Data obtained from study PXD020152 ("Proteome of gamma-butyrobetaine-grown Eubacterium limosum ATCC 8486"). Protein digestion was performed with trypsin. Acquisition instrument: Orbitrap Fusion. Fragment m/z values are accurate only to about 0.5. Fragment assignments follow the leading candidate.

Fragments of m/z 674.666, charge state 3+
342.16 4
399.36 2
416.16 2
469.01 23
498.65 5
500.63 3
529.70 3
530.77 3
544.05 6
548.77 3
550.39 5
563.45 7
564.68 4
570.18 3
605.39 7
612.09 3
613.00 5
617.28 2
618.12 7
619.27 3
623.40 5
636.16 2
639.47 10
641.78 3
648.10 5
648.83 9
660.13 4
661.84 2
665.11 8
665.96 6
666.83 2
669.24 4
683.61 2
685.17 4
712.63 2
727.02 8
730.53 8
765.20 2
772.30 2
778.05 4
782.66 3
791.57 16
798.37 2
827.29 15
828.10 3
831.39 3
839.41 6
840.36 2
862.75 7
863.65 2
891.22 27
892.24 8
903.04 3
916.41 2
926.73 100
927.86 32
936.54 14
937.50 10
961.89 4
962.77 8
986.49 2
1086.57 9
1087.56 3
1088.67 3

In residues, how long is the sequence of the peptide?
It has 19 residues.

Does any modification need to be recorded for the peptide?
Yes. The peptide carries the following: carbamidomethylation on C11.

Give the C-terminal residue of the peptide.
The residue is lysine (K).

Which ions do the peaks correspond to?
y8²⁺ at 469.01, y9²⁺ at 548.77, y5 at 563.45, y10²⁺ at 613.00, y12²⁺ at 727.02, b14²⁺ at 730.53, y13²⁺ at 791.57, b9 at 798.37, y14²⁺ at 827.29, y7 at 839.41, y7+i at 840.36, y16²⁺ at 891.22, b17²⁺ at 903.04, y17²⁺ at 926.73, y8 at 936.54, y8+i at 937.50, b11 at 1086.57, b11+i at 1087.56

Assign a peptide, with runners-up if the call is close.
1) VAAGAAEIDKC[+57.0215]PYITDEAK (confidence 99%)

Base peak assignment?
m/z 926.73 is labelled y17²⁺, which refers to the last 17 residues (AGAAEIDKCPYITDEAK), charge 2+.

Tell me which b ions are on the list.
b9, b11, b14 and b17.